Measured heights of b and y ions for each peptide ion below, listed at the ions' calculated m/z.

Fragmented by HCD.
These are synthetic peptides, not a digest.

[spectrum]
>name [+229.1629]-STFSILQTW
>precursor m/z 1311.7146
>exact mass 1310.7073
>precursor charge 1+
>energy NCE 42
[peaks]
'205.10' '20' "y1"
'306.14' '20' "y2"
'317.20' '280' "b1"
'418.25' '430' "b2"
'565.32' '579' "b3"
'652.35' '999' "b4"
'765.43' '180' "b5"
'878.52' '50' "b6"

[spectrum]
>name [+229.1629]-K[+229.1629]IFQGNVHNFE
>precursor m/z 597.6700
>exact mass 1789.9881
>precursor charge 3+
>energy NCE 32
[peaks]
'148.06' '20' "y1"
'294.22' '30' "b1²⁺"
'295.13' '60' "y2"
'350.76' '50' "b2²⁺"
'409.17' '20' "y3"
'424.29' '50' "b3²⁺"
'488.32' '60' "b4²⁺"
'516.83' '90' "b5²⁺"
'546.23' '40' "y4"
'573.86' '999' "b6²⁺"
'587.43' '20' "b1"
'623.39' '879' "b7²⁺"
'691.92' '90' "b8²⁺"
'748.94' '20' "b9²⁺"
'1146.70' '30' "b6"
'1245.77' '30' "b7"

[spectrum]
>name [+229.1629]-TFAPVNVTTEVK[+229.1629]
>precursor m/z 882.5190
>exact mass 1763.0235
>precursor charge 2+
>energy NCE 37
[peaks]
'331.22' '529' "b1"
'376.28' '559' "y1"
'453.28' '10' "y6²⁺"
'475.34' '360' "y2"
'478.29' '789' "b2"
'549.32' '999' "b3"
'604.39' '150' "y3"
'608.36' '10' "y9²⁺"
'646.38' '60' "b4"
'705.43' '170' "y4"
'745.44' '130' "b5"
'806.48' '280' "y5"
'859.49' '210' "b6"
'905.55' '90' "y6"
'958.56' '100' "b7"
'1019.59' '120' "y7"
'1059.60' '50' "b8"
'1118.66' '30' "y8"
'1160.65' '20' "b9"
'1215.71' '310' "y9"
'1286.75' '70' "y10"
'1289.69' '60' "b10"
'1388.76' '30' "b11"
'1433.82' '50' "y11"

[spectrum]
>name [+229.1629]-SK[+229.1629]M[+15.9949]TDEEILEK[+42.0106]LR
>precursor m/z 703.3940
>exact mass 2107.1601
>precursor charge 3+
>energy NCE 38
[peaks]
'175.12' '999' "y1"
'288.20' '130' "y2"
'317.20' '220' "b1"
'337.73' '170' "b2²⁺"
'411.25' '40' "b3²⁺"
'458.31' '430' "y3"
'519.29' '290' "b5²⁺"
'583.81' '80' "b6²⁺"
'587.35' '230' "y4"
'648.33' '300' "b7²⁺"
'700.44' '410' "y5"
'704.87' '200' "b8²⁺"
'761.42' '110' "b9²⁺"
'813.52' '260' "y6"
'825.94' '110' "b10²⁺"
'942.56' '200' "y7"
'967.53' '50' "b12²⁺"
'1071.60' '420' "y8"
'1186.63' '250' "y9"
'1287.68' '90' "y10"
'1295.66' '50' "b7"

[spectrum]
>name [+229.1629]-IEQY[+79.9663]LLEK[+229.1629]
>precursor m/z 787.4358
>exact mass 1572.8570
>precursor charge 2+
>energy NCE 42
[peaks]
'343.25' '849' "b1"
'376.28' '999' "y1"
'472.30' '779' "b2"
'505.32' '509' "y2"
'600.36' '609' "b3"
'618.40' '430' "y3"
'731.49' '250' "y4"
'843.39' '390' "b4"
'956.47' '250' "b5"
'974.52' '60' "y5"
'1069.55' '110' "b6"
'1198.60' '90' "b7"
'1231.62' '20' "y7"

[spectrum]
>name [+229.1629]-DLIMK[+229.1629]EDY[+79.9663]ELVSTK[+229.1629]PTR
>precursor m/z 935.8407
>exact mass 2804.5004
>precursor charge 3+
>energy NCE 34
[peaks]
'175.12' '240' "y1"
'276.17' '20' "y2"
'345.20' '579' "b1"
'365.74' '80' "y4²⁺"
'373.22' '430' "y3"
'416.27' '60' "y5²⁺"
'458.28' '350' "b2"
'459.78' '220' "y6²⁺"
'509.32' '90' "y7²⁺"
'530.34' '180' "b5²⁺"
'565.86' '190' "y8²⁺"
'571.37' '350' "b3"
'594.86' '220' "b6²⁺"
'630.38' '30' "y9²⁺"
'652.37' '999' "b7²⁺"
'702.41' '110' "b4"
'730.48' '90' "y4"
'751.89' '280' "y10²⁺"
'773.89' '90' "b8²⁺"
'809.41' '70' "y11²⁺"
'831.52' '90' "y5"
'838.41' '240' "b9²⁺"
'894.95' '190' "b10²⁺"
'918.56' '320' "y6"
'944.48' '120' "b11²⁺"
'1017.63' '130' "y7"
'1052.56' '50' "y13²⁺"
'1059.66' '20' "b5"
'1118.08' '80' "y14²⁺"
'1130.71' '60' "y8"
'1174.62' '40' "y15²⁺"
'1188.71' '30' "b6"
'1217.15' '40' "b14²⁺"
'1231.16' '70' "y16²⁺"
'1259.75' '30' "y9"
'1303.73' '80' "b7"
'1316.20' '60' "b16²⁺"
'1502.78' '50' "y10"

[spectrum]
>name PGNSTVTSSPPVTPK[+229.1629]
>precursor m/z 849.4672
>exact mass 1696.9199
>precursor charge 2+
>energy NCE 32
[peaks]
'155.08' '40' "b2"
'269.12' '240' "b3"
'356.16' '180' "b4"
'376.28' '130' "y1"
'457.20' '90' "b5"
'473.33' '959' "y2"
'556.27' '90' "b6"
'574.38' '340' "y3"
'657.32' '60' "b7"
'673.44' '30' "y4"
'744.35' '30' "b8"
'770.50' '190' "y5"
'831.38' '40' "b9"
'867.55' '999' "y6"
'954.58' '180' "y7"
'1041.61' '120' "y8"
'1142.66' '180' "y9"
'1241.73' '30' "y10"